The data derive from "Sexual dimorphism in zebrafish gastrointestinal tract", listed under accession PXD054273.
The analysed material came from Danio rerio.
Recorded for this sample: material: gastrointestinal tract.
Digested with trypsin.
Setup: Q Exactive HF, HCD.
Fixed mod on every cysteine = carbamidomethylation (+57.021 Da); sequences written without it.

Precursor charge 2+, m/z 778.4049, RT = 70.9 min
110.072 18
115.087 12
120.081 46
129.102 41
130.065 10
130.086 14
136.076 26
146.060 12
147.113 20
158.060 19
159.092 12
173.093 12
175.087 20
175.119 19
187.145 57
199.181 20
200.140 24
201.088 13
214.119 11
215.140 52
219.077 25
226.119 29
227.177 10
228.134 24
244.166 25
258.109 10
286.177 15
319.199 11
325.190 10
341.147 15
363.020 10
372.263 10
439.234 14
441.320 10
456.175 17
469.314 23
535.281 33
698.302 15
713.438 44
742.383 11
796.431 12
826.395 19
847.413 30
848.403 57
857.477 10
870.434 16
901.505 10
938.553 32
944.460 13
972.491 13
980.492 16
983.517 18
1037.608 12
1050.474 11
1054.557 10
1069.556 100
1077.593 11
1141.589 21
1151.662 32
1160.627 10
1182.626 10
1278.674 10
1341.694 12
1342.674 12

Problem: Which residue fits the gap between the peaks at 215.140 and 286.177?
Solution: The step is 71.037; alanine (A) has residue mass 71.037 and matches it.

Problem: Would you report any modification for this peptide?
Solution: Yes, the peptide has oxidation on M9.

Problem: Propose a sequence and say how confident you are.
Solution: {"TLAESALQM[Oxidation]LYTAK": "confident, 99%"}

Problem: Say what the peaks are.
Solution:
129.10	y1-H2O
130.09	y1-NH3
136.08	immonium Y
147.11	y1
187.15	a2
200.14	y2-H2O
215.14	b2
286.18	b3
319.20	y3
742.38	y6
796.43	b8-H2O
870.43	y7
983.52	y8
1054.56	y9
1077.59	y10-CH4SO
1141.59	y10
1341.69	y12
Probable second peptide in the scan: KLNIPFPQVNIPDQDIEKPK/3 at m/z 778.43, with y2 244.17, y3 372.26, b4 469.31, b6 713.44, y7 857.48, b8 938.55, y9 1069.56, b10 1151.66